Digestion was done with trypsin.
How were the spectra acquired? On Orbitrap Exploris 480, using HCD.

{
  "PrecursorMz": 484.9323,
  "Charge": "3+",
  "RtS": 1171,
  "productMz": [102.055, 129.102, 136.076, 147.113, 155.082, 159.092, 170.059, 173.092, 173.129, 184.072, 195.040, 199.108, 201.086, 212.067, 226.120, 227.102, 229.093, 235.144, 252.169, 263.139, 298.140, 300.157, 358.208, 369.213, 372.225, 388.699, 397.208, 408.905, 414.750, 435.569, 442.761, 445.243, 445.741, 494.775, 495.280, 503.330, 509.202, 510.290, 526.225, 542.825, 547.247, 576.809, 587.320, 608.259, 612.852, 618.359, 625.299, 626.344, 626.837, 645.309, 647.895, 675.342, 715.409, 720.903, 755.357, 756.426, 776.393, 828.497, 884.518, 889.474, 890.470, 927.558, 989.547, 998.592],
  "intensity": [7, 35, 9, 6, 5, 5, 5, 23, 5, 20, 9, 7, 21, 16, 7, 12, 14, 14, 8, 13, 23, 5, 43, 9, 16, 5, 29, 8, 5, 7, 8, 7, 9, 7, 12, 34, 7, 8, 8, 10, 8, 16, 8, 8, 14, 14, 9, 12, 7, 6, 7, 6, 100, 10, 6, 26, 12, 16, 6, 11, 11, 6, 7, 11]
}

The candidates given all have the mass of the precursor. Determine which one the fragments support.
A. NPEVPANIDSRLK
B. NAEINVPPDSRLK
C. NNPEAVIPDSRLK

Answer C: NNPEAVIPDSRLK. Matched ions (b and y): 4 for A, 6 for B and 14 for C.

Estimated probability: 0.99
Labelled peaks: [(715.41, "y6"), (358.21, "y6 2+"), (129.10, "y1-H2O"), (503.33, "y4"), (397.21, "int. PEAV"), (298.14, "int. PEA"), (828.50, "y7"), (212.07, "b2-NH3"), (618.36, "y5"), (612.85, "y11 2+"), (229.09, "b2"), (998.59, "y9"), (625.30, "b6"), (510.29, "int. PEAVI"), (408.91, "y11 3+"), (252.17, "y4 2+"), (526.23, "b5"), (509.20, "b5-NH3"), (102.06, "Imm-E"), (147.11, "y1"), (927.56, "y8"), (414.75, "y7 2+")]
Likely also present: AEVYVLTKEEGGR [z=3] - b2 201.09, b3 300.16, y5 547.25, y6 675.34, y7 776.39, y8 889.47